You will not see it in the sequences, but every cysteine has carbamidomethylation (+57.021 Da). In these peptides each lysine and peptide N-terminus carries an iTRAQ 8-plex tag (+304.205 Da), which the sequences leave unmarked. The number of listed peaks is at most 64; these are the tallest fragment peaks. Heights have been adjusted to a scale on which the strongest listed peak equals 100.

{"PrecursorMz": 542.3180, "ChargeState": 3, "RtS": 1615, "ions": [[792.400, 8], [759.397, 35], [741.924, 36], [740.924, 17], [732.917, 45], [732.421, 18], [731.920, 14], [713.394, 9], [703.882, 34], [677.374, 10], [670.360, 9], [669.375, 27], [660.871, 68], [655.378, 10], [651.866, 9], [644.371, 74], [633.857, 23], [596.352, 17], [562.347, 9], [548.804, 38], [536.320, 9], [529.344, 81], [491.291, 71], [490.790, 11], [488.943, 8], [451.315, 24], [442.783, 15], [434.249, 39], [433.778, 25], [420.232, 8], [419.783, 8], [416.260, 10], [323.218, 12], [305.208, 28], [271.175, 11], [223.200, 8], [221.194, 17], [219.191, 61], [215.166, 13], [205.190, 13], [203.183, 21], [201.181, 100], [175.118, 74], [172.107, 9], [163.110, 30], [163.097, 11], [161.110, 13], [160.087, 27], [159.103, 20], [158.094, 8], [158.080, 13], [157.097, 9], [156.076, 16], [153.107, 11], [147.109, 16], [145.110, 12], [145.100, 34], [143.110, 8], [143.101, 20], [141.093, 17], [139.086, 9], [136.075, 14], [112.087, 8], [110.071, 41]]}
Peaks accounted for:
* 112.087 = immonium R-NH3
* 158.094 = y1-NH3
* 175.118 = y1
* 271.175 = y2-NH3
* 416.260 = y4
* 433.778 = b2^2+
* 434.249 = b1
* 491.291 = b3^2+
* 529.344 = y5
* 536.320 = parent-H2O^3+
* 548.804 = b4^2+
* 596.352 = y8^2+
* 633.857 = b6^2+
* 644.371 = y6
* 660.871 = b7-NH3^2+
* 669.375 = b7^2+
* 759.397 = y7
Best match: EKN[Deamidated]DLGALR [99%]
Mods: deamidation on N3; Calculated mass: 1623.9405 Da; Precursor error: -5.1 ppm; Explained intensity: 41%; From protein: Signal peptidase complex subunit 3 (C7M84_007225, A0A423TCW6); Taxon: Penaeus vannamei; Observed mass: 1623.932 Da; Stretches of unproven order: none

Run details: Taxon: Penaeus vannamei. Recorded for this sample: material: hepatopancreas; treatment: white spot syndrome virus infection; time: 12 h post infection. The peptides come from proteins digested with trypsin. Instrument = Q Exactive HF.